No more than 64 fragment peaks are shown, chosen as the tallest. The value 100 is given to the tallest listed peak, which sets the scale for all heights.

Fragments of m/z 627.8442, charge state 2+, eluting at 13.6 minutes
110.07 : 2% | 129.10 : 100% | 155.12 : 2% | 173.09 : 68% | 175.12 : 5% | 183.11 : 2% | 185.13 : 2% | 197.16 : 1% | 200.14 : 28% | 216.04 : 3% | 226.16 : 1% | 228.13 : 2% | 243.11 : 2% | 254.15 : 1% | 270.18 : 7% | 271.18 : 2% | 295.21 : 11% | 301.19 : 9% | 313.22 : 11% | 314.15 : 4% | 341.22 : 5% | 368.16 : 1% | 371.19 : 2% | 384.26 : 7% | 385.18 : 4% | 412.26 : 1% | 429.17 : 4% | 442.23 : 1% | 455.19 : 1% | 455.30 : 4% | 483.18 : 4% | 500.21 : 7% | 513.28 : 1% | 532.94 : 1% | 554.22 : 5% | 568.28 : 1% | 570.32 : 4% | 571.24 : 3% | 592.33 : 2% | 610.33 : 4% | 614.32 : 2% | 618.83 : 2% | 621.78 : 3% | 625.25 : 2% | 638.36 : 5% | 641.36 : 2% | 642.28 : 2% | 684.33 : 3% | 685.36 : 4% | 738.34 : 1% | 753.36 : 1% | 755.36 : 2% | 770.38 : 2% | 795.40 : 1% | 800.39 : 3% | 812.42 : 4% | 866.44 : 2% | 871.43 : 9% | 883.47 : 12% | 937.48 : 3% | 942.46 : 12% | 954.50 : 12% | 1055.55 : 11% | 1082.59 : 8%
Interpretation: AKLAADAGNAAKPG, 99%
Modifications: none
Precursor mass error: +0.8 ppm
Precursor neutral mass: 1253.674 Da
Peak identities:
* 173.09 = y2
* 200.14 = b2
* 954.50 = b11
* 942.46 = y11
* 883.47 = b10
* 295.21 = b3-H2O
* 1055.55 = y12
* 313.22 = b3
* 301.19 = y3
* 871.43 = y10
* 1082.59 = b12
* 384.26 = b4
* 455.30 = b5
* 812.42 = b9
* 685.36 = y8
* 314.15 = int. AGNA
* 570.32 = b6
* 937.48 = b11-NH3
* 800.39 = y9
* 271.18 = int. AAK
* 183.11 = b2-NH3
* 641.36 = b7
* 866.44 = b10-NH3
* 614.32 = y7
* 243.11 = int. AGN
* 618.83 = prec-H2O^2+
* 371.19 = int. LAAD
* 185.13 = int. LA
* 592.33 = y13^2+
* 226.16 = int. KP
* 442.23 = b10^2+
* 795.40 = b9-NH3

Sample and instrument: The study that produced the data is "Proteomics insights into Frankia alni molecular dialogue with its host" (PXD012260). Sample origin: Frankia alni ACN14a. Recorded for this sample: strain: ACN14a. Protease for the digest: trypsin. Recorded on Q Exactive.